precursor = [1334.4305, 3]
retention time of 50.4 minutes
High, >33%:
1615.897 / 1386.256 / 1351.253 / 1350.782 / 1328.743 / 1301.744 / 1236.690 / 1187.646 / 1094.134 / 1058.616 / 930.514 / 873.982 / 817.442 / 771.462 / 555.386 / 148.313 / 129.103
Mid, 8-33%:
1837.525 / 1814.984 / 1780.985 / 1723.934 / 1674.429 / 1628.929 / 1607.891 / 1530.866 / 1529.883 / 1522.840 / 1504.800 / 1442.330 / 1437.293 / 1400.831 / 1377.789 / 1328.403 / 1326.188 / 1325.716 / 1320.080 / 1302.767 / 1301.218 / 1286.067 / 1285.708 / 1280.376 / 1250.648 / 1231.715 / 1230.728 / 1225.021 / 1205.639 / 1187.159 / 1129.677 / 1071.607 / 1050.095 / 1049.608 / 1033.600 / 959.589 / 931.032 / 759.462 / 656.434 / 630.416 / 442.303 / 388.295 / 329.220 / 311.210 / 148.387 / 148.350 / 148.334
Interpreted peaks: [(388.30, "y3"), (630.42, "y5"), (759.46, "y6"), (959.59, "y8"), (1129.68, "y10"), (1230.73, "y11"), (1301.74, "y12"), (1400.83, "y13"), (1529.88, "y14"), (1628.93, "y15"), (1814.98, "y17"), (1071.61, "y20^2+"), (1377.79, "y26^2+"), (1615.90, "y30^2+"), (1723.93, "y32^2+"), (1225.02, "y34^3+"), (329.22, "b3"), (442.30, "b4"), (555.39, "b5"), (656.43, "b6"), (771.46, "b7"), (817.44, "b15^2+"), (873.98, "b16^2+"), (930.51, "b17^2+"), (1058.62, "b19^2+"), (1094.13, "b20^2+"), (1187.16, "b22^2+"), (1236.69, "b23^2+"), (1301.22, "b24^2+"), (1386.26, "b26^2+"), (129.10, "y1-H2O"), (311.21, "b3-H2O"), (1049.61, "b19-H2O^2+"), (1050.10, "b19-NH3^2+"), (1328.40, "precursor-H2O^3+"), (1328.74, "precursor-NH3^3+")]
Candidate: SKILITDPLHESAVEILKQAGEVEVATGLTVEELKLK
Est. probability: 0.99
Modifications: none; Calculated monoisotopic mass: 4000.2348 Da; Precursor error: +8.7 ppm; Explained intensity: 65%; Bonds covered: 21 of 36; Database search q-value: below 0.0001; Measured neutral mass: 4000.270 Da; Order not shown by the fragments: S1-I3, P8-E11, S12-E15, K18-Q19, G21-E22, G28-L29, T30-V31, E33-L34, K35-K37

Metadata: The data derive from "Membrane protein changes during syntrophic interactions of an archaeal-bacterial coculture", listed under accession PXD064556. Organisms in this study: Nitratidesulfovibrio vulgaris str. Hildenborough and Methanococcus maripaludis S2. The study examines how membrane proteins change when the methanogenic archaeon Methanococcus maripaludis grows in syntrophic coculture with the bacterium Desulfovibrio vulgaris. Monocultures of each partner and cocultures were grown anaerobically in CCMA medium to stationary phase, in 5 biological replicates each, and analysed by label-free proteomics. Experimental condition: treatment: monoculture; material: whole cells; medium: CCMA medium, anaerobic, 37 °C; time: stationary phase. Protease used: trypsin. Acquisition details: instrument Orbitrap Exploris 480, fragmentation HCD.